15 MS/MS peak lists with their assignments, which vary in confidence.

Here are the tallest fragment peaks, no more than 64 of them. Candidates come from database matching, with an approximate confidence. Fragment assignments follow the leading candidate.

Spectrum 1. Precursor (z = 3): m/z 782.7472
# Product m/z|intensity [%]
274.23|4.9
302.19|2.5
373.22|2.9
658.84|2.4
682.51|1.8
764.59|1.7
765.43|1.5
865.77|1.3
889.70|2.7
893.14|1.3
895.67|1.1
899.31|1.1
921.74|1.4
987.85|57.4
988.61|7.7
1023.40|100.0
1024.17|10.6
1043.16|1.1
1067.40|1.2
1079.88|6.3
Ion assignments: 889.70 = y16^2 | 658.84 = y18^3 +PV | 1023.40 = y19^2 +A | 1079.88 = y20^2 +I | 302.19 = b2 +[Carbamidomethyl]-MI | 274.23 = a2 | 987.85 = y18^2 or b18^2
Interpretation: [Carbamidomethyl]-MIAPVLEELAADYEGKADILK (0.40)

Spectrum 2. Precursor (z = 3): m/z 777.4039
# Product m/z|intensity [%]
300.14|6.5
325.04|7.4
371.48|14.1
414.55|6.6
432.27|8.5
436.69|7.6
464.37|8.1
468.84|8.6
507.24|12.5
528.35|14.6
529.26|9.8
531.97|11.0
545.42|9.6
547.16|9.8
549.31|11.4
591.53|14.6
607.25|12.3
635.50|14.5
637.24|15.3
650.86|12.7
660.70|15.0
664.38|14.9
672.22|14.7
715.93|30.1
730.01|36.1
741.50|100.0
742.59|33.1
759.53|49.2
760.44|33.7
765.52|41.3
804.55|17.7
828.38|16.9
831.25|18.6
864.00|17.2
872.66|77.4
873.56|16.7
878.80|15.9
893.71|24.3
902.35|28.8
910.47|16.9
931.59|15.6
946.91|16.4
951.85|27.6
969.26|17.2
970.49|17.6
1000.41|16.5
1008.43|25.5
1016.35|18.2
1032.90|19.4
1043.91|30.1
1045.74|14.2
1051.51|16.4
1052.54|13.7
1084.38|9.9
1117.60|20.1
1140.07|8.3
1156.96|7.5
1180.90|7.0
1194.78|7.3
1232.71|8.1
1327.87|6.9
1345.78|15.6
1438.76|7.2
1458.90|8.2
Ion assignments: 432.27 = y3 +E[Carbamidomethyl]VK | 545.42 = y4 +L | 741.50 = y6 +PV | 371.48 = y6^2 | 872.66 = y7 +M | 436.69 = y7^2 | 828.38 = y14^2 | 902.35 = y15^2 +F | 951.85 = y16^2 +V | 1016.35 = y17^2 +E | 300.14 = b3 +DAL | 528.35 = b5 +EV | 804.55 = b7 +FE | 1117.60 = b10 +EAI | 1345.78 = b12 +NN | 1458.90 = b13 +I | 730.01 = b13^2 | 414.55 = y3-H2O | 1327.87 = b12-H2O | 607.25 = y10^2 or b11-H2O^2 | 742.59 = y6 isotope | 873.56 = y7 isotope
Interpretation: DALEVFEEAINNIMPVLE[Carbamidomethyl]VK (0.65); else DALEVFEEAINNIMPVLEVK[Carbamidomethyl] (0.10)
The fragments leave the site open.

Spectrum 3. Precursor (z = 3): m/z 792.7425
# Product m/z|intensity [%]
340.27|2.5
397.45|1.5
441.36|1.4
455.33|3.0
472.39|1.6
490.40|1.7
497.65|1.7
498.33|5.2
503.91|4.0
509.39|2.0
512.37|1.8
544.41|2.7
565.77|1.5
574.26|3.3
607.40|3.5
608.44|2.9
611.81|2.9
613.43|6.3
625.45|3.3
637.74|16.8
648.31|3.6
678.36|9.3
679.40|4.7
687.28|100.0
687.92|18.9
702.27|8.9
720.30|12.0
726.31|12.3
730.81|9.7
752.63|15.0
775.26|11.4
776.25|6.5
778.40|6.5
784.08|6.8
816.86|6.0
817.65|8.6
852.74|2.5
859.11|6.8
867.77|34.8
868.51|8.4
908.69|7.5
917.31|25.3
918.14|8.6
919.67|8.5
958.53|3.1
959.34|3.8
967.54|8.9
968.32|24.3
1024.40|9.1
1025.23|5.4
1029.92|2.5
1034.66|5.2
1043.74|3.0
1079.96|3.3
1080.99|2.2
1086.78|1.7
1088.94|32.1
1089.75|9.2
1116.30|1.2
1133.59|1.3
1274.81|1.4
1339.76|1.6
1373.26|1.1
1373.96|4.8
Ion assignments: 503.91 = y10^2 | 637.74 = y13^2 +PGI | 702.27 = y14^2 +E | 752.63 = y15^2 +T | 816.86 = y16^2 +E | 867.77 = y17^2 +T | 917.31 = y18^2 +V | 611.81 = y18^3 | 967.54 = y19^2 +T | 1024.40 = y20^2 +L | 1088.94 = y21^2 +E | 544.41 = b5 | 778.40 = b14^2 | 958.53 = y19-H2O^2 | 720.30 = y21-H2O^3 | 625.45 = b6-H2O | 726.31 = b7-H2O or y21^3
Interpretation: TVELTVTETEPGIK[Carbamidomethyl]GDTATGATK (0.40); else TVELTVTETEPGIKGD[Carbamidomethyl]TATGATK (0.25)
The fragments leave the site open.

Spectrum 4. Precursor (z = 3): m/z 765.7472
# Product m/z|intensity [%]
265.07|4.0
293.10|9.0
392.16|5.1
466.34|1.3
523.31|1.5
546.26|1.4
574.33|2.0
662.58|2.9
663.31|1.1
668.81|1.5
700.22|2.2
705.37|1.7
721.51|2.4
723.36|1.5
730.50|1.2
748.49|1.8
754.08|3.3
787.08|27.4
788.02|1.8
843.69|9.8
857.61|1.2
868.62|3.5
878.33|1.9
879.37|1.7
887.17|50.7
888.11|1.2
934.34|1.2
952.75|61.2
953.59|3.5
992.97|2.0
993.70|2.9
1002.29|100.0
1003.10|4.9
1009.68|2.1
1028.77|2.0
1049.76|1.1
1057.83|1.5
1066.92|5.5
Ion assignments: 787.08 = y14^2 | 843.69 = y15^2 +I | 887.17 = y16^2 +S | 952.75 = y17^2 +M | 1002.29 = y18^2 +V | 1066.92 = y19^2 +E | 293.10 = b2 +YE | 392.16 = b3 +V | 574.33 = b10^2 | 992.97 = y18-H2O^2 | 265.07 = a2
Interpretation: YEVMSIPTLIVFK[Label:13C(6)15N(2)]DGQPVDK[Label:13C(6)15N(2)] (0.90)
Chemical formula: C93[13C]12H167N19[15N]4O31S

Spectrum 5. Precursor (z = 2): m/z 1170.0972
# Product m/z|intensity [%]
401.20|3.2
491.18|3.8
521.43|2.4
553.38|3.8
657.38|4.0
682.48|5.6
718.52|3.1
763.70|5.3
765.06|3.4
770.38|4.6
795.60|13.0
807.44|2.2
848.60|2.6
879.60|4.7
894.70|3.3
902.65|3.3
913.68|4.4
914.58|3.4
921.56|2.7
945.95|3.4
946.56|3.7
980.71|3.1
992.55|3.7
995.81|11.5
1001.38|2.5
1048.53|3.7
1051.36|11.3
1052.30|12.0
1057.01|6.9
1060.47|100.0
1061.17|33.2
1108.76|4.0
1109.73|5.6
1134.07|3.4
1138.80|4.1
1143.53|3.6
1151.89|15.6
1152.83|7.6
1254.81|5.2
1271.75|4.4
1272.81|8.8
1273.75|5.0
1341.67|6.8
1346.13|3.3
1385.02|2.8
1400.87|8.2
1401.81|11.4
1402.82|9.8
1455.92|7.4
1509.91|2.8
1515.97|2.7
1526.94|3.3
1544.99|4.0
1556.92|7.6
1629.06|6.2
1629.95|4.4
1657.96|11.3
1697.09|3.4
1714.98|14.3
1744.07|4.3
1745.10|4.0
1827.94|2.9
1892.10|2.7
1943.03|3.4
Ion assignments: 553.38 = y5 | 795.60 = y7 +LE | 894.70 = y8 +V | 995.81 = y9 +T | 1254.81 = y11 +C[Carbamidomethyl]V | 1341.67 = y12 +S | 1455.92 = y13 +N | 1556.92 = y14 +T | 1657.96 = y15 +T | 1714.98 = y16 +G | 1827.94 = y17 +L | 1943.03 = y18 +D | 1544.99 = b15 | 1697.09 = y16-H2O | 980.71 = b10-H2O | 1526.94 = b15-H2O
Interpretation: IIGIDLGTTNSC[Carbamidomethyl]VTVLEGDEPK[Label:13C(6)15N(2)] (0.99)
Chemical formula: C93[13C]6H167N23[15N]2O37S
From protein: Chaperone protein DnaK (dnaK, A6QHC3)

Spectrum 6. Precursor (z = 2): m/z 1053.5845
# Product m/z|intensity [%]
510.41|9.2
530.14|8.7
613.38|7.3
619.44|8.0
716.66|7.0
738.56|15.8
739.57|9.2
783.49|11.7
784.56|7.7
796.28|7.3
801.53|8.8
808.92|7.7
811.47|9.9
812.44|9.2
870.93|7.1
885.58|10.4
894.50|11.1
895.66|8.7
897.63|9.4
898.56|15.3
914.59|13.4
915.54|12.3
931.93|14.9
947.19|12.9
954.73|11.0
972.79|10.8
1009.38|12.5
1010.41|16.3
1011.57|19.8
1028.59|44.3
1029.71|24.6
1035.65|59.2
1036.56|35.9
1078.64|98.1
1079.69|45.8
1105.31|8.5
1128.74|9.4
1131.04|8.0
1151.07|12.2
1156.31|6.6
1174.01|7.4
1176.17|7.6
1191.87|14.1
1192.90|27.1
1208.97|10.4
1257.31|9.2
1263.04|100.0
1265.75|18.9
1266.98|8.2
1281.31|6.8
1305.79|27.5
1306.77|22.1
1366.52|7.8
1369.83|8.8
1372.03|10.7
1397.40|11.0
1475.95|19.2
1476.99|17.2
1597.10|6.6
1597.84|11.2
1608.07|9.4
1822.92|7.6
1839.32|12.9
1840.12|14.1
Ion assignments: 510.41 = y4 | 738.56 = y6 +DI | 894.50 = y8 +GV | 1078.64 = y10 +PS | 1191.87 = y11 +L | 1305.79 = y12 +N | 1475.95 = y14 +GL | 801.53 = b8 | 915.54 = b9 +N | 1028.59 = b10 +L | 1597.10 = b16 | 613.38 = b6-H2O | 783.49 = b8-H2O | 897.63 = b9-H2O | 898.56 = b9-NH3 | 1011.57 = b10-NH3 | 739.57 = y6 isotope | 784.56 = b8-H2O isotope | 1029.71 = b10 isotope | 1079.69 = y10 isotope | 1306.77 = y12 isotope | 1476.99 = y14 isotope
Interpretation: TVDALMGLNLPSGVDIEIK[Label:13C(6)15N(2)]L (0.90)
Chemical formula: C87[13C]6H160N20[15N]2O30S
From protein: Small ribosomal subunit protein uS10 (rpsJ, A6QJ93)

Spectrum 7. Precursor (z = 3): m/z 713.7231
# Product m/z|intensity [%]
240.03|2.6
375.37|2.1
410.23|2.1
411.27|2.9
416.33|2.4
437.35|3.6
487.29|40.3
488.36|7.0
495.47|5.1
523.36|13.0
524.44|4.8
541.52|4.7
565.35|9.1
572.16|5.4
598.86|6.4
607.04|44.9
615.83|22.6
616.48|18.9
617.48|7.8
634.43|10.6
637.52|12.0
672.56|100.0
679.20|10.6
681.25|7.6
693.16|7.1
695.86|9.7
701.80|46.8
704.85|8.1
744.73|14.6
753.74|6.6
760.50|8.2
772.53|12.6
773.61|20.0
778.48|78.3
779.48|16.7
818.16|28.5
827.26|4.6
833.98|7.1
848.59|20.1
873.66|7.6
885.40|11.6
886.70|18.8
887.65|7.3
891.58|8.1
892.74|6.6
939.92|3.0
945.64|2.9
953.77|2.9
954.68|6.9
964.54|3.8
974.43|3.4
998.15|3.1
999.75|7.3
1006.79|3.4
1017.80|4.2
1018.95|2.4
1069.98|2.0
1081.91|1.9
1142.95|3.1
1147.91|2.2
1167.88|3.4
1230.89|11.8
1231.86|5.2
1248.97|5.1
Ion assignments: 487.29 = y4 | 634.43 = y5 +F | 778.48 = y7 +GS | 891.58 = y8 +I | 410.23 = b3 +[Delta:H(2)C(2)]-RLN | 523.36 = b4 +L | 848.59 = b7 +PDL | 945.64 = b8 +P | 753.74 = b14^2 | 827.26 = b15^2 +F | 637.52 = y12-H2O^2 | 565.35 = b10-H2O^2 | 615.83 = b11-H2O^2 | 672.56 = b12-H2O^2 | 744.73 = b14-H2O^2 | 818.16 = b15-H2O^2 | 760.50 = y14^2 or y7-H2O | 488.36 = y4 isotope | 524.44 = b4 isotope | 779.48 = y7 isotope
Interpretation: [Delta:H(2)C(2)]-RLNLPDLPTTTIGSFPQSR (0.85)
From protein: 5-methyltetrahydropteroyltriglutamate--homocysteine methyltransferase (metE, A6QE38)

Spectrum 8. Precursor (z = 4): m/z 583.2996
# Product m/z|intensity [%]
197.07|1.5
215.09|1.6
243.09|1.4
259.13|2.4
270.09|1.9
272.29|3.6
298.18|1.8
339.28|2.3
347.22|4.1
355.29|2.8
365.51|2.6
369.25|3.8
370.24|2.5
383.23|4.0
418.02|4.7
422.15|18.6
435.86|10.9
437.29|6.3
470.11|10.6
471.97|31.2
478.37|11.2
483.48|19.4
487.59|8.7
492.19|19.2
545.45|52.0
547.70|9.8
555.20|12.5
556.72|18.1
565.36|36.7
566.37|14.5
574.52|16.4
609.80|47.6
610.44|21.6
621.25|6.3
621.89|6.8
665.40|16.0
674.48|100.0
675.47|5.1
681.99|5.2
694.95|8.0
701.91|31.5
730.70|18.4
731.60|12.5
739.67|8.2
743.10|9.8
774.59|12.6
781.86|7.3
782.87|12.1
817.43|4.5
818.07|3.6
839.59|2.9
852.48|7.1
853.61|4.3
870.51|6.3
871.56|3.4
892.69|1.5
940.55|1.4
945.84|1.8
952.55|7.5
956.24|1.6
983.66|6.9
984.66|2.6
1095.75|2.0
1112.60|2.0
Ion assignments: -
Interpretation: not identified

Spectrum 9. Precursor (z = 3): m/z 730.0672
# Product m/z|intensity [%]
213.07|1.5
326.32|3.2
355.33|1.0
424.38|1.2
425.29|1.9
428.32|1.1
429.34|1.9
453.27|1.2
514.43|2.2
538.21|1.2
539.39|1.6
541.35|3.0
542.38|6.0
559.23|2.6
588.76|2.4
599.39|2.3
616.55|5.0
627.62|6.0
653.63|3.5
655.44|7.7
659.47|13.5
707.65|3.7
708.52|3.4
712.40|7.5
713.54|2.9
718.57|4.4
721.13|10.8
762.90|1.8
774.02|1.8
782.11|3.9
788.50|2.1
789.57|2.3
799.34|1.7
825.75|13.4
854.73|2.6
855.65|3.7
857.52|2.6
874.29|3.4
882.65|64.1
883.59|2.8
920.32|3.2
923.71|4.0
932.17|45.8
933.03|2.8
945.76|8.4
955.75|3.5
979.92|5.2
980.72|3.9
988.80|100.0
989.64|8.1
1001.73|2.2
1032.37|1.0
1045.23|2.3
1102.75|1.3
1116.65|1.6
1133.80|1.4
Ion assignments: 782.11 = y14^2 | 825.75 = y15^2 +S | 882.65 = y16^2 +N | 932.17 = y17^2 +V | 988.80 = y18^2 +L | 659.47 = y18^3 | 1045.23 = y19^2 +I | 326.32 = b3 +VIL | 627.62 = b12^2
Interpretation: VILVNSNPATIMTDK[Label:13C(6)15N(2)]EIADK[Label:13C(6)15N(2)] (0.90)
Chemical formula: C82[13C]12H162N20[15N]4O32S
From protein: Carbamoyl phosphate synthase large chain (carB, A6QGA4)

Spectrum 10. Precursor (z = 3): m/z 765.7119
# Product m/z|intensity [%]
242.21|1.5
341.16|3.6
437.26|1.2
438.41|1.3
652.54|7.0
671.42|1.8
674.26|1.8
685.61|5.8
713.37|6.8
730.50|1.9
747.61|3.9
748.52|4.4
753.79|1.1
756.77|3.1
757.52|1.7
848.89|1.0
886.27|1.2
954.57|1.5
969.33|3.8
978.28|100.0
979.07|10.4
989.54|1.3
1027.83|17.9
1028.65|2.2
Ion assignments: 978.28 = y19^2 | 652.54 = y19^3 | 1027.83 = y20^2 +V | 341.16 = b3 +[Carbamidomethyl]-ALV
Interpretation: [Carbamidomethyl]-ALVPSGASTGEHEAVELRDGDK (0.40)

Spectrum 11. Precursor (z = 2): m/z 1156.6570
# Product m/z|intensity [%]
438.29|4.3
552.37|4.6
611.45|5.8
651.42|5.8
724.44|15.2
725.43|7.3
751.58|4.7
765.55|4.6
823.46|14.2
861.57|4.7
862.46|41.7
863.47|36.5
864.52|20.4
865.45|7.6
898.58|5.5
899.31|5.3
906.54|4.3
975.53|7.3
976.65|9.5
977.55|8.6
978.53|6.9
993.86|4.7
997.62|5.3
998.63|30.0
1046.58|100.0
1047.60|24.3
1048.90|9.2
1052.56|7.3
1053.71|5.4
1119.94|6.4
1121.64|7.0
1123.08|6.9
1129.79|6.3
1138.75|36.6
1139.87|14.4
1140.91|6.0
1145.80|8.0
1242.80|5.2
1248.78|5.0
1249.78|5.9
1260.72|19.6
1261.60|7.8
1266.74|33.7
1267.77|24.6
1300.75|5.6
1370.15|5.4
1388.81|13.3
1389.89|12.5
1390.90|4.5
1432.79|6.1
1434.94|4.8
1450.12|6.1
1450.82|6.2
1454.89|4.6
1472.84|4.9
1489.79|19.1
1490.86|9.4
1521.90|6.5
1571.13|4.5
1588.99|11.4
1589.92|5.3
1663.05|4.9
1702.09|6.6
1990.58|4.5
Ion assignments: 552.37 = y6 | 651.42 = y7 +V | 1046.58 = y12 | 1145.80 = y13 +V | 1260.72 = y14 +D | 1388.81 = y15 +Q | 1489.79 = y16 +T | 1588.99 = y17 +V | 1702.09 = y18 +I | 611.45 = b8 | 724.44 = b9 +I | 823.46 = b10 +V | 1052.56 = b12 +TQ | 1266.74 = b14 +DV | 1434.94 = b16 +PA | 861.57 = y10-NH3 | 1242.80 = y14-H2O | 1472.84 = y16-NH3 | 906.54 = b11-H2O | 1248.78 = b14-H2O | 1249.78 = b14-NH3 | 725.43 = b9 isotope | 1047.60 = y12 isotope | 1053.71 = b12 isotope | 1261.60 = y14 isotope | 1267.77 = b14 isotope | 1389.89 = y15 isotope | 1490.86 = y16 isotope | 1589.92 = y17 isotope
Interpretation: GAIVAAGAIVTQDVPAGAVVAGTPAK[Label:13C(6)15N(2)] (0.90)
Chemical formula: C96[13C]6H174N26[15N]2O32

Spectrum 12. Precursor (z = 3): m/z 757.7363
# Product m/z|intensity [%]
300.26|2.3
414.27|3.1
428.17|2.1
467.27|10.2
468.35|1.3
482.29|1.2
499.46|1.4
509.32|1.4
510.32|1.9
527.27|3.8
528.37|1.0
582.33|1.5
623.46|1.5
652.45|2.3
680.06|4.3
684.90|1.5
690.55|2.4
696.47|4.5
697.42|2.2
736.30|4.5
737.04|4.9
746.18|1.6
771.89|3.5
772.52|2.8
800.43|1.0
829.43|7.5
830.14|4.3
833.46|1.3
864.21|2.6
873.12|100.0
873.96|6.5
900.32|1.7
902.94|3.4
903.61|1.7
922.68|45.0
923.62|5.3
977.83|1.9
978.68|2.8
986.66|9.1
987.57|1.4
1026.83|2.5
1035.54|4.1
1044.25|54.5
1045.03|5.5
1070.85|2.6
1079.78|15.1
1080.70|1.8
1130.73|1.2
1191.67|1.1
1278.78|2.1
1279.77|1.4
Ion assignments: 467.27 = y4 | 680.06 = y12^2 | 736.30 = y13^2 +I | 771.89 = y14^2 +A | 829.43 = y15^2 +D | 873.12 = y16^2 +S | 922.68 = y17^2 +V | 986.66 = y18^2 +Q | 1079.78 = y20^2 +AD | 300.26 = b3 +IAD | 428.17 = b4 +Q | 527.27 = b5 +V | 902.94 = b17^2 | 1044.25 = y19^2 or b20^2 | 468.35 = y4 isotope | 528.37 = b5 isotope
Interpretation: IADQVSDAILDAILK[Label:13C(6)15N(2)]DDPNAR[Label:13C(6)15N(4)] (0.99)
Chemical formula: C84[13C]12H161N21[15N]6O35
From protein: S-adenosylmethionine synthase (metK, A6QHX0)

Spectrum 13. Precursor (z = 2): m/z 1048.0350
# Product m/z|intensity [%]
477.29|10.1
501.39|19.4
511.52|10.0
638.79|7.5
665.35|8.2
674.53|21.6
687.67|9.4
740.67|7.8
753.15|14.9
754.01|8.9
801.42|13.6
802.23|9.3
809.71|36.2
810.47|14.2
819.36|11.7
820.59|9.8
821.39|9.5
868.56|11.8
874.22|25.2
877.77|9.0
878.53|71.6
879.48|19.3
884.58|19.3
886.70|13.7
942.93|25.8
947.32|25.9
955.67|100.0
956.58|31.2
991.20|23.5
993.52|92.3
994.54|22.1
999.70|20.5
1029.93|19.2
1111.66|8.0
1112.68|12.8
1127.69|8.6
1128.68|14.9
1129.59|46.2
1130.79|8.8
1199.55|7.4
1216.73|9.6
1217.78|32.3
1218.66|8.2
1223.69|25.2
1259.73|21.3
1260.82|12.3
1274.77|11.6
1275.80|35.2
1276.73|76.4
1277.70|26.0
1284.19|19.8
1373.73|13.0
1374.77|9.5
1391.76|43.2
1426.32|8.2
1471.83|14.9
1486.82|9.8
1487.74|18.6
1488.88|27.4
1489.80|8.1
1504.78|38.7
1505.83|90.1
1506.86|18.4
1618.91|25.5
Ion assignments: 674.53 = y5 | 878.53 = y7 +GF | 993.52 = y8 +D | 1129.59 = y9 +K[Label:13C(6)15N(2)] | 1276.73 = y10 +F | 638.79 = y10^2 | 1391.76 = y11 +D | 1505.83 = y12 +N | 1618.91 = y13 +I | 477.29 = b4 | 819.36 = b7 +IND | 1217.78 = b10 +FK[Label:13C(6)15N(2)]D | 1274.77 = b11 +G | 1111.66 = y9-H2O | 1112.68 = y9-NH3 | 1259.73 = y10-NH3 | 1373.73 = y11-H2O | 1487.74 = y12-H2O | 801.42 = b7-H2O | 1199.55 = b10-H2O | 879.48 = y7 isotope | 994.54 = y8 isotope | 1130.79 = y9 isotope | 1218.66 = b10 isotope | 1260.82 = y10-NH3 isotope | 1277.70 = y10 isotope | 1506.86 = y12 isotope
Interpretation: LAYEINDFK[Label:13C(6)15N(2)]DGFYNIVR[Label:13C(6)15N(4)] (0.99)
Chemical formula: C85[13C]12H141N17[15N]6O28
From protein: Small ribosomal subunit protein bS6 (rpsF, A6QE47)

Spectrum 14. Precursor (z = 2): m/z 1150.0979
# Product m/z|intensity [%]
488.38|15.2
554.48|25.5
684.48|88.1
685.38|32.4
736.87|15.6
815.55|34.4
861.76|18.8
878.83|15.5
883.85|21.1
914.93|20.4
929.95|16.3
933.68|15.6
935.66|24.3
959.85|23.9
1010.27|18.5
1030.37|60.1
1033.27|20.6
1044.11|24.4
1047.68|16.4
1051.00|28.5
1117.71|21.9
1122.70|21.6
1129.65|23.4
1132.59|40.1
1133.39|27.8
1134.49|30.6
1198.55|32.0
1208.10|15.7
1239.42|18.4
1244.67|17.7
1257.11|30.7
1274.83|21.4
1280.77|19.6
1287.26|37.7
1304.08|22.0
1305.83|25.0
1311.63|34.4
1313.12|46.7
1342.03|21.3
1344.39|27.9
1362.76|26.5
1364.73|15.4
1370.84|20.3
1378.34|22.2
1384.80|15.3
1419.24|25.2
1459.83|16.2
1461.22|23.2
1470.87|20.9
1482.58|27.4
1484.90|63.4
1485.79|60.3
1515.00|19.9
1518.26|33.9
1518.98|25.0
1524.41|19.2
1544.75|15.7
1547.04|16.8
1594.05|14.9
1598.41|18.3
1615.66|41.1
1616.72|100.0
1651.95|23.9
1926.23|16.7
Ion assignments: 488.38 = y4 | 684.48 = y6 +PV | 815.55 = y7 +M | 1044.11 = y18^2 | 554.48 = b5 | 1030.37 = b9 | 1484.90 = b13 | 1615.66 = b14 +M | 685.38 = y6 isotope | 1485.79 = b13 isotope
Interpretation: [Delta:H(2)C(2)]-DALEVFEEAINNIMPVLEVK (0.40)

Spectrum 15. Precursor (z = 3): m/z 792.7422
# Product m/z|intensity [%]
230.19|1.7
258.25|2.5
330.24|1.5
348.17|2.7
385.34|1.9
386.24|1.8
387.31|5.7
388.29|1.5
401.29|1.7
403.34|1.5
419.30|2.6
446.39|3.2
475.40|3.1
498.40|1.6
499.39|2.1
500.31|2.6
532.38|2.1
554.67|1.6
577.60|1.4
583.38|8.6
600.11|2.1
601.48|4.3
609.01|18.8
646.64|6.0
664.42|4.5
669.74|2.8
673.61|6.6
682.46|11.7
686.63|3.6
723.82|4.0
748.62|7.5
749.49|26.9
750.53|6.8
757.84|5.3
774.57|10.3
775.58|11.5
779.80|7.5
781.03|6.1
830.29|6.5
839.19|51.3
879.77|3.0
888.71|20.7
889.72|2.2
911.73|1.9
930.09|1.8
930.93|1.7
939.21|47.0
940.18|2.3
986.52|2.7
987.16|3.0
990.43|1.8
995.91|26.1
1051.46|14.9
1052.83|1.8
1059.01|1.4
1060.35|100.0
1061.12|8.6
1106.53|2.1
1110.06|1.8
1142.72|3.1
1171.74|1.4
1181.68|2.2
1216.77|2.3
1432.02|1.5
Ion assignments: 475.40 = y10^2 | 1216.77 = y13 +PGI | 609.01 = y13^2 | 673.61 = y14^2 +E | 723.82 = y15^2 +T | 839.19 = y17^2 +TE | 888.71 = y18^2 +V | 939.21 = y19^2 +T | 995.91 = y20^2 +L | 1060.35 = y21^2 +E | 258.25 = b2 +[Carbamidomethyl]-TV | 387.31 = b3 +E | 500.31 = b4 +L | 601.48 = b5 +T | 986.52 = y20-H2O^2 | 583.38 = b5-H2O | 682.46 = b6-H2O | 1106.53 = b22-H2O^2 | 1051.46 = y21-H2O^2 or y21-NH3^2 | 388.29 = b3 isotope
Interpretation: [Carbamidomethyl]-TVELTVTETEPGIKGDTATGATK (0.35)

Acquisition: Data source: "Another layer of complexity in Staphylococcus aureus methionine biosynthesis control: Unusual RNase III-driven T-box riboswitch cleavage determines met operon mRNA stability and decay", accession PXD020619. The sample originates from Staphylococcus aureus subsp. aureus str. Newman. Proteins were digested with trypsin. The fragment scans are low resolution (about ±0.5 m/z).